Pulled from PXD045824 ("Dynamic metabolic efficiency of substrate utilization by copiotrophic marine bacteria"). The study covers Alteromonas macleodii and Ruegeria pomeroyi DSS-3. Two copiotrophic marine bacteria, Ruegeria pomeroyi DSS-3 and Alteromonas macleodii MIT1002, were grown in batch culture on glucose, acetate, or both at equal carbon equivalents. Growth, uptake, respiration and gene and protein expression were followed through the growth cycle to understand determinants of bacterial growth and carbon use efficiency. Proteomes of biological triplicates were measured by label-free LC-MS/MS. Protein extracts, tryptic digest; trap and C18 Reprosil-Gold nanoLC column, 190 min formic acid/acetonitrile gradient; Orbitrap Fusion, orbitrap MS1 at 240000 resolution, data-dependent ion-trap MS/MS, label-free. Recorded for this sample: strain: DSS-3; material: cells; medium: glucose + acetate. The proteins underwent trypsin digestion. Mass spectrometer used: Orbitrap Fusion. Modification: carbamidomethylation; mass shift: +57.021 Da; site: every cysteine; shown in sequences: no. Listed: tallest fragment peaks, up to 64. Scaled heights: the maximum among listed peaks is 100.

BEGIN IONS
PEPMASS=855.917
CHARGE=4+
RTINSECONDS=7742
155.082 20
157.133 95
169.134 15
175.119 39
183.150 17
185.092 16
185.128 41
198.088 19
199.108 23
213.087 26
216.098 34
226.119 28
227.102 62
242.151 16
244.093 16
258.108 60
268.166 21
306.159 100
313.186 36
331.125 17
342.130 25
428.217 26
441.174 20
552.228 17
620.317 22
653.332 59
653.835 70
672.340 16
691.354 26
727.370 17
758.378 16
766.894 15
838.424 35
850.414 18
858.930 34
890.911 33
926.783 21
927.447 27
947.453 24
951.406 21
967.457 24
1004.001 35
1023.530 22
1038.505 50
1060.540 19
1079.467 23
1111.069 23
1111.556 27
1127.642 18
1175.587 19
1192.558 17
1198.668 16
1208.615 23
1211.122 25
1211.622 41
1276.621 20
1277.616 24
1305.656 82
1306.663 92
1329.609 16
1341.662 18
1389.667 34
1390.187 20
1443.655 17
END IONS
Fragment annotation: y1 +R at 175.119; y2 +M at 306.159; y4 +MD at 552.228; y8 at 951.406; y9 +Q at 1079.467; y10 +I at 1192.558; y11 +H at 1329.609; y12 +N at 1443.655; y15^2+ +SHL at 890.911; y16^2+ +I at 947.453; y17^2+ +L at 1004.001; y18^2+ +L at 1060.540; y19^2+ +T at 1111.069; y20^2+ +E at 1175.587; y21^2+ +A at 1211.122; y22^2+ +M at 1276.621; y24^2+ +PE at 1389.667; y24^3+ at 926.783; b2 +AI at 185.128; b3 +Q at 313.186; a2 at 157.133; SQD internal at 331.125; DPE internal at 342.130; y21^2+ M+1 at 1211.622
Possible sequences:
* AIQSQDPEMAETLLISHLNHIQNGLDMDMR (confidence 99%)
Elemental formula: C143H234N42O49S3; Calculated mass: 3419.6272 Da; Bond coverage: 19 of 29; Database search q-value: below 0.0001; Organism: Ruegeria pomeroyi; Stretches of unproven order: A1-I2, S4-D6, P7-E8, S16-L18, N23-D26, M27-D28